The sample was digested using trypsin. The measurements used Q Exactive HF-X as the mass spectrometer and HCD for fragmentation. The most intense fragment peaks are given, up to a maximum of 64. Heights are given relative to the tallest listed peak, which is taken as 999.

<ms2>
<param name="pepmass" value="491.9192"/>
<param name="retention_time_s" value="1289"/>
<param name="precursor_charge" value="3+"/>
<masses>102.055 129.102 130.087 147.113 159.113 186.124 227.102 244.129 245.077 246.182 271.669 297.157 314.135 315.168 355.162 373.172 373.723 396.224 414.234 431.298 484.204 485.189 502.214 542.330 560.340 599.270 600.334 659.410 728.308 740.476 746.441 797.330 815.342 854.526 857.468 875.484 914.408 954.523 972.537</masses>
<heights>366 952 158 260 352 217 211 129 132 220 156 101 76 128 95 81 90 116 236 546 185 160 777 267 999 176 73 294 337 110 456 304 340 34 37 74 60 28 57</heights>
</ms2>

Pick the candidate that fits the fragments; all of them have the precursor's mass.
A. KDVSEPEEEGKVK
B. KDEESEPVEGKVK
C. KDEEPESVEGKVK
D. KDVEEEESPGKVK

Option C, KDEEPESVEGKVK. How many b and y ions does each candidate match? 6 for A, 11 for B, 16 for C and 4 for D.

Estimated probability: 99%
Identified fragments: 102.055 -> imm. E; 129.102 -> y1-H2O; 130.087 -> y1-NH3; 147.113 -> y1; 186.124 -> int. GK; 227.102 -> b2-NH3; 244.129 -> b2; 245.077 -> int. DE; 246.182 -> y2; 271.669 -> y5-H2O++; 297.157 -> int. EGK-H2O; 314.135 -> int. PES; 315.168 -> int. EGK; 355.162 -> b3-H2O; 373.172 -> b3; 373.723 -> y7++; 414.234 -> int. VEGK; 431.298 -> y4; 484.204 -> b4-H2O; 485.189 -> b4-NH3; 502.214 -> b4; 542.330 -> y5-H2O; 560.340 -> y5; 599.270 -> b5; 659.410 -> y6; 728.308 -> b6; 746.441 -> y7; 797.330 -> b7-H2O; 815.342 -> b7; 857.468 -> y8-H2O; 875.484 -> y8; 914.408 -> b8; 954.523 -> y9-H2O; 972.537 -> y9